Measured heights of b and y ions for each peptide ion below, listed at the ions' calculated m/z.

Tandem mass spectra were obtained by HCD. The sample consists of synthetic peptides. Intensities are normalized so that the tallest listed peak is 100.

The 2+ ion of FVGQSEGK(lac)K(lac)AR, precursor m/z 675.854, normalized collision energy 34
175.119=27 y1+
246.156=10 y2+
247.144=39 b2+
304.166=5 b3+
446.272=14 y3+
703.410=31 y5+
832.452=22 y6+
919.484=69 y7+
1047.543=10 y8+
1104.564=100 y9+
1105.552=43 b9+

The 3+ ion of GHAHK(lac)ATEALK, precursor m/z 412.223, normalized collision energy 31
147.113=100 y1+
195.088=65 b2+
202.095=18 b4++
260.197=11 y2+
266.125=29 b3+
281.166=4 y5++
331.234=22 y3+
337.672=23 b6++
388.196=7 b7++
403.184=22 b4+
416.742=10 y7++
452.717=31 b8++
460.277=18 y4+
485.272=17 y8++
488.236=31 b9++
520.790=25 y9++
544.778=4 b10++
561.324=34 y5+
589.320=1 y10++
632.361=34 y6+
674.337=8 b6+
775.385=1 b7+
832.477=21 y7+
904.427=6 b8+
975.464=20 b9+

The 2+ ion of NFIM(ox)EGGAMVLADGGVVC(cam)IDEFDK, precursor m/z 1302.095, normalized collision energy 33
147.113=38 y1+
262.119=100 b2+
262.140=29 y2+
375.203=79 b3+
538.251=24 y4+
653.278=60 y5+

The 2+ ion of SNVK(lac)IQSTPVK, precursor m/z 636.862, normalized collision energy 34
147.113=22 y1+
202.082=100 b2+
246.181=7 y2+
301.151=28 b3+
343.234=58 y3+
444.282=13 y4+
486.790=6 y8++
501.267=20 b4+
531.314=20 y5+
536.324=3 y9++
614.351=4 b5+
659.372=50 y6+
772.456=90 y7+
972.572=78 y8+
1071.641=29 y9+

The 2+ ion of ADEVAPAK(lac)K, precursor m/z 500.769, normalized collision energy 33
147.113=7 y1+
187.071=52 b2+
258.163=12 y4++
293.682=2 y5++
316.114=46 b3+
347.229=28 y2+
415.182=9 b4+
418.266=11 y3+
486.219=2 b5+
515.319=100 y4+
586.356=78 y5+
685.424=21 y6+
814.467=12 y7+
929.494=3 y8+

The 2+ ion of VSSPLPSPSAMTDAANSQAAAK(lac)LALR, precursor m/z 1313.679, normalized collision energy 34
175.119=100 y1+
359.240=43 y3+
371.193=34 b4+
472.324=28 y4+
484.277=20 b5+
672.440=26 y5+
743.477=40 y6+
885.552=44 y8+
1100.642=22 y10+
1214.685=49 y11+
1285.722=47 y12+
1356.759=66 y13+
1471.786=24 y14+
1572.834=45 y15+
1703.875=29 y16+

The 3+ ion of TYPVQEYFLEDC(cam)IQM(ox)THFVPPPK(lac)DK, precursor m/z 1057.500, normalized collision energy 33
147.113=7 y1+
262.140=4 y2+
265.118=8 b2+
362.171=3 b3+
462.256=2 y3+
559.309=17 y4+
589.298=3 b5+
656.361=22 y5+
753.414=100 y6+
852.483=9 y7+
950.950=4 y15++
999.551=2 y8+
1136.610=2 y9+

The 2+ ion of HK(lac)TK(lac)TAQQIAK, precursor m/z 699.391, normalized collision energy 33
147.113=24 y1+
218.150=50 y2+
331.234=16 y3+
338.182=100 b2+
406.219=5 b6++
439.230=9 b3+
459.293=7 y4+
470.248=11 b7++
534.278=23 b8++
587.351=9 y5+
630.862=14 y10++
639.346=14 b4+
658.388=9 y6+
740.394=21 b5+
759.436=20 y7+
811.431=28 b6+
939.489=32 b7+
959.552=19 y8+
1060.600=77 y9+
1067.548=51 b8+
1180.632=15 b9+
1251.669=12 b10+
1260.716=27 y10+

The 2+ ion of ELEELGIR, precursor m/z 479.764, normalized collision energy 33
175.119=15 y1+
243.134=16 b2+
288.203=9 y2+
372.177=28 b3+
501.219=9 b4+
587.351=41 y5+
614.303=2 b5+
716.394=100 y6+

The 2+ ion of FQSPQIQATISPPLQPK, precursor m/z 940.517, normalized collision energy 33
147.113=17 y1+
244.166=44 y2+
276.134=30 b2+
363.166=15 b3+
372.224=7 y3+
582.361=14 y5+
588.278=5 b5+
679.414=100 y6+
701.362=6 b6+
766.446=32 y7+
879.530=8 y8+
980.578=18 y9+
1051.615=25 y10+
1179.673=19 y11+
1292.757=10 y12+